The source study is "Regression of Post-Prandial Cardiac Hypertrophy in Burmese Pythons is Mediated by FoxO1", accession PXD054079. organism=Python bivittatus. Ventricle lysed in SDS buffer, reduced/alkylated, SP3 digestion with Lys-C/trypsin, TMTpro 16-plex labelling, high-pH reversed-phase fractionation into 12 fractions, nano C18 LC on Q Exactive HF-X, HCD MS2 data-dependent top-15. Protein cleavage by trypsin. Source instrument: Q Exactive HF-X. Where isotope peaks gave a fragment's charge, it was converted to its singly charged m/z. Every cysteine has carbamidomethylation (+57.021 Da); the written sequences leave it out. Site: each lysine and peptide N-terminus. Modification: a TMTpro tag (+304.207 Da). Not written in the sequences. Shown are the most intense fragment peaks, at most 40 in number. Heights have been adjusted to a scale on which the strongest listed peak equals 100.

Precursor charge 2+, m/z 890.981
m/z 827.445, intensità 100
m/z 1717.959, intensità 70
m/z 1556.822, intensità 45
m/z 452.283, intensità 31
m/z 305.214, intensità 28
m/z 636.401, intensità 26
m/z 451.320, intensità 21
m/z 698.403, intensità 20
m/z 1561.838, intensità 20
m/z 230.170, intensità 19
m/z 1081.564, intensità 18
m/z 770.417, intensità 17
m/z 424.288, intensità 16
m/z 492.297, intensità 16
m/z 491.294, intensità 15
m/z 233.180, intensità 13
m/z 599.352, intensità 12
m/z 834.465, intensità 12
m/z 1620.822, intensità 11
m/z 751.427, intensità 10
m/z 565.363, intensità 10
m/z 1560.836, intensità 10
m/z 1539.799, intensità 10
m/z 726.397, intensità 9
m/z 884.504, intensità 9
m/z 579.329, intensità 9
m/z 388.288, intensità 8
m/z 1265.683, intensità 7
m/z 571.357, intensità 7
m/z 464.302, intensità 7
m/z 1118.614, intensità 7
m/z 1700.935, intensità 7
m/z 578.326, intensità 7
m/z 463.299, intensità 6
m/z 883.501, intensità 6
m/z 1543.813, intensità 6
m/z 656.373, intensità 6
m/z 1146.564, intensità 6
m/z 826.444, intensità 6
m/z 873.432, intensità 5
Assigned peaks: 451.320: y1, 565.363: y2, 636.401: y3, 751.427: y4, 452.283: b1, 599.352: b2, 656.373: b3, 770.417: b4, 883.501: b5, 834.465: y5-CH4SO, 1118.614: y8-CH4SO, 1265.683: y9-CH4SO, 1081.564: b7-CH4SO, 424.288: a1, 571.357: a2, 305.214: whole tag
Best match: FFGNLM[+15.9949]DANK (secure, 99%)
Elemental formula: C68[13C]14H127N15[15N]4O22S
Bond coverage: 9 of 9
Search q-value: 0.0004
Source protein: Phosphoglucomutase-1 (PGM1, A0A9F2PLB6)
Residues: 361-370
Species: Python bivittatus
Observed mass: 1779.947 Da